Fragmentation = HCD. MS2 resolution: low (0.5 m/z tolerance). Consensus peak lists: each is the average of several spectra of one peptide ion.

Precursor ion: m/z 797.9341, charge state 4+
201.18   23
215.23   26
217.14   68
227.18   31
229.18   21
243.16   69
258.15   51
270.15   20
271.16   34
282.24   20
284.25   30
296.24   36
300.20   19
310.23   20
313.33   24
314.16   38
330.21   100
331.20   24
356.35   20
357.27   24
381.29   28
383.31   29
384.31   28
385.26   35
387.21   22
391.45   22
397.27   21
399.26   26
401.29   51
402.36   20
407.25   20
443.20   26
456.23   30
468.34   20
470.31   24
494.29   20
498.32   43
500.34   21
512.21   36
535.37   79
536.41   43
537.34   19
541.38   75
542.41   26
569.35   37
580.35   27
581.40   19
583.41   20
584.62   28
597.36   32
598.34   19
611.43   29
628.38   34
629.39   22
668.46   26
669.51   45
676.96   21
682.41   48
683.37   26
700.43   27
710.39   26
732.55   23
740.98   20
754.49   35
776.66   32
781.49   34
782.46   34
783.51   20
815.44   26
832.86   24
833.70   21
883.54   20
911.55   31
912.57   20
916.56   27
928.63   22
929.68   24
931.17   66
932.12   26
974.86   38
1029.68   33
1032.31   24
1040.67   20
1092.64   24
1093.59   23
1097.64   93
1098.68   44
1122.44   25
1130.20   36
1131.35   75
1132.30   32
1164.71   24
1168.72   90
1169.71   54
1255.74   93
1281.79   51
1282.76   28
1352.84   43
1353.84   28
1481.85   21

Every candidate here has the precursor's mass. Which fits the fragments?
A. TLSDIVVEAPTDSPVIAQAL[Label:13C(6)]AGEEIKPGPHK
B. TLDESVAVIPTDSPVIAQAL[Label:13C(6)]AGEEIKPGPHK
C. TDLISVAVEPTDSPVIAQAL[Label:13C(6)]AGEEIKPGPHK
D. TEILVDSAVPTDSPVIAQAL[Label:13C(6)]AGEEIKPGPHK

Answer: C

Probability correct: 0.99
Fragment assignments: 284.25 y2; 381.29 y3; 535.37 y5; 1281.79 y12; 1352.84 y13; 676.96 y13^2+; 740.98 y14^2+; 931.17 y18^2+; 974.86 y19^2+; 1032.31 y20^2+; 1131.35 y22^2+; 916.56 y27^3+; 217.14 b2; 330.21 b3; 443.20 b4; 700.43 b7; 928.63 b9; 611.43 b6-18; 682.41 b7-18; 781.49 b8-18; 1040.67 b21-18^2+; 776.66 y15^2+ or y7; 683.37 b7-18 iso1; 1282.76 y12 iso1; 1353.84 y13 iso1